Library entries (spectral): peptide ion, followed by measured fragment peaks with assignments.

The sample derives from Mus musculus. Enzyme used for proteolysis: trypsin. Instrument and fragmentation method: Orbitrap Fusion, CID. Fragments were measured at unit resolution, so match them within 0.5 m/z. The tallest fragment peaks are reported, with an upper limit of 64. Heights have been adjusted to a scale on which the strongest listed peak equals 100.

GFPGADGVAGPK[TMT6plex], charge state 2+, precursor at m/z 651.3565
341.3(4%) (b4-H2O+)
376.4(14%) (y1+)
377.4(4%) (y1+ isotope)
473.4(14%) (y2+)
474.4(5%) (y2+ isotope)
477.5(5%)
489.4(7%)
518.3(3%)
519.4(3%)
527.8(3%)
530.4(19%) (y3+)
531.4(9%) (y3+ isotope)
535.9(4%)
538.3(4%)
545.0(6%)
548.4(6%)
549.7(100%) (y10++)
580.3(3%)
582.3(5%)
583.4(3%)
585.7(5%)
588.4(6%)
589.5(5%)
594.8(3%)
599.5(4%)
601.4(16%) (y4+)
602.5(8%) (y4+ isotope)
611.3(4%)
615.4(5%)
616.5(3%)
617.4(3%)
619.9(29%)
622.4(3%)
627.5(4%)
629.5(4%)
630.7(6%)
631.5(4%)
633.4(12%)
634.4(21%)
635.6(11%)
637.0(4%)
638.9(6%)
639.9(6%)
640.8(6%)
642.8(58%) (precursor-H2O++)
645.3(8%)
681.4(4%)
683.3(3%)
684.3(4%)
696.3(3%)
701.2(12%) (b8+)
702.5(5%)
737.3(3%)
754.3(5%) (b9-H2O+)
755.4(4%)
757.5(7%) (y6+)
772.4(12%) (b9+)
773.4(4%) (b9+ isotope)
788.2(5%)
814.9(3%)
825.3(3%)
829.4(7%) (b10+)
830.4(6%)
928.4(4%)
Chance of being right: 99%

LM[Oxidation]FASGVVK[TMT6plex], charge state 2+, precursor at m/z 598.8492
343.3(41%)
344.4(19%)
371.4(30%)
372.3(18%)
376.4(85%) (y1+)
377.3(19%) (y1+ isotope)
447.4(13%)
456.3(23%)
457.4(20%)
463.5(20%)
475.4(71%) (y2+)
479.2(13%) (b4+)
489.5(21%)
492.7(62%)
527.3(22%)
528.3(26%)
536.1(14%)
542.0(14%)
559.5(13%)
560.6(12%)
563.4(21%)
564.4(27%)
565.4(12%)
566.4(34%) (b5+)
567.4(20%)
573.6(18%)
574.4(16%)
575.3(20%)
576.6(30%)
577.7(14%)
580.3(19%)
581.2(32%)
582.0(14%)
582.7(12%)
586.9(29%)
587.7(14%)
589.8(100%) (precursor-H2O++)
612.0(17%)
612.8(13%)
616.2(30%)
620.4(17%)
621.5(20%)
631.4(29%) (y4+)
636.0(47%)
658.1(28%)
666.6(26%)
668.2(17%)
669.4(20%)
673.6(19%)
710.5(11%)
718.4(27%) (y5+)
722.3(33%) (b7+)
739.4(14%)
740.5(17%)
752.4(14%)
789.5(12%) (y6+)
803.4(15%) (b8-H2O+)
821.3(22%) (b8+)
824.5(39%)
825.5(42%)
826.5(22%)
853.6(41%)
936.5(29%) (y7+)
1011.5(21%)
Chance of being right: 99%

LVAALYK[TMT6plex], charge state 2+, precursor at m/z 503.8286
185.4(4%) (a2+)
213.4(7%)
230.4(2%)
256.3(3%) (a3+)
281.3(2%)
284.3(7%) (b3+)
288.4(12%)
289.4(2%)
326.8(2%)
327.4(6%)
355.4(20%) (b4+)
356.5(3%) (b4+ isotope)
369.4(8%)
370.4(2%)
375.3(2%)
376.4(46%) (y1+)
377.4(7%) (y1+ isotope)
386.5(2%)
397.9(15%) (y5++)
408.3(2%)
419.4(2%)
423.5(2%)
433.5(2%)
434.3(2%)
437.7(2%)
440.4(11%) (a5+)
441.4(2%)
446.5(4%)
453.6(2%)
463.3(2%)
468.4(66%) (b5+)
469.3(16%) (b5+ isotope)
473.3(2%)
475.5(2%)
476.6(2%)
481.2(2%)
483.2(2%)
485.2(3%)
486.4(9%)
487.6(3%)
489.6(2%)
492.1(2%)
493.0(3%)
495.1(27%) (precursor-H2O++)
497.6(7%)
518.2(2%)
532.5(2%)
538.5(4%)
539.4(100%) (y2+)
540.4(26%) (y2+ isotope)
560.2(2%)
567.9(2%)
603.4(3%)
604.7(3%)
612.1(33%)
631.4(26%) (b6+)
632.4(9%) (b6+ isotope)
642.3(2%)
652.4(27%) (y3+)
653.5(9%) (y3+ isotope)
723.6(11%) (y4+)
724.6(2%) (y4+ isotope)
794.5(17%) (y5+)
795.5(4%) (y5+ isotope)
Chance of being right: 95%